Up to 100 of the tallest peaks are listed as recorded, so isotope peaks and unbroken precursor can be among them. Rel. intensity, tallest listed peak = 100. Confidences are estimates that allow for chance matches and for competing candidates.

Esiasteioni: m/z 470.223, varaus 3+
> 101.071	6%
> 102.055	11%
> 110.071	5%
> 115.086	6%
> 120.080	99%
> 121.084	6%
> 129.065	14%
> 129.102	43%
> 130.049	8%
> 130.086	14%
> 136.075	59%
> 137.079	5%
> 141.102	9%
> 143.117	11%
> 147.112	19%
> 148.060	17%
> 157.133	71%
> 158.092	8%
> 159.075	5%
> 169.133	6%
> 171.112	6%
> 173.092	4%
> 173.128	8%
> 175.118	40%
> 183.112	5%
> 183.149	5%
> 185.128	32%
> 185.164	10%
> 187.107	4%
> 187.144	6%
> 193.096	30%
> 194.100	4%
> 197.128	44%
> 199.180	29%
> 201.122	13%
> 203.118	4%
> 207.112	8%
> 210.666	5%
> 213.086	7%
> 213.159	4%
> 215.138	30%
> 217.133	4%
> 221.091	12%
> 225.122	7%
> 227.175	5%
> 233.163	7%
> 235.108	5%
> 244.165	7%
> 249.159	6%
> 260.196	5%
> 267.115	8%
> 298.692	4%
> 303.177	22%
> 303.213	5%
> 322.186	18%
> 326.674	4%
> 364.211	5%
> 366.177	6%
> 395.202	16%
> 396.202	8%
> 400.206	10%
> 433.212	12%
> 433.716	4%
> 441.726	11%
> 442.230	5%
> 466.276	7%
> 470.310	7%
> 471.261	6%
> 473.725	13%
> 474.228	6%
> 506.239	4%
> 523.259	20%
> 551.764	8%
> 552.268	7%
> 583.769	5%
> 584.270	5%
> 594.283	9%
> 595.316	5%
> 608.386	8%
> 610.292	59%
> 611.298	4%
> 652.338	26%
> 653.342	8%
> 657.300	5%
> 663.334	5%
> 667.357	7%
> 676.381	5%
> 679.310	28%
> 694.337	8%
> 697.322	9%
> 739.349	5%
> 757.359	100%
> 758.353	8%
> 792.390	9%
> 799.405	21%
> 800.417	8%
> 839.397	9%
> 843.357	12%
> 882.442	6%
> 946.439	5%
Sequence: EIGYM(ox)FGQ(deam)YKR (95%)
Theoretical neutral mass: 1407.6493 Da; Cleavages seen: 8 of 10; Neutral mass: 1407.647 Da; Stretches of unproven order: E1-I2, G3-Y4
Assigned peaks: 102.055 a1, 120.080 Imm-F, 121.084 Imm-F isotope, 136.075 Imm-Y, 137.079 Imm-Y isotope, 158.092 y1-NH3, 175.118 y1, 215.138 a2, 225.122 b2-H2O, 303.213 y2, 326.674 y5 2+, 400.206 y6 2+, 441.726 y7-CH4SO 2+, 442.230 y7-CH4SO 2+ isotope, 466.276 y3, 473.725 y7 2+, 474.228 y7 2+ isotope, 551.764 y9-CH4SO 2+, 552.268 y9-CH4SO 2+ isotope, 583.769 y9 2+, 584.270 y9 2+ isotope, 595.316 y4, 652.338 y5, 653.342 y5 isotope, 799.405 y6, 882.442 y7-CH4SO, 946.439 y7

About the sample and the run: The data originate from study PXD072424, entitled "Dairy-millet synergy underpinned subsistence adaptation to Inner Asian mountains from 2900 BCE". Experimental condition: organism: Homo sapiens; material: dental calculus; extract: EDTA demineralization, FASP tryptic digest. The proteins were cleaved with trypsin. The measurements were made on Q Exactive HF.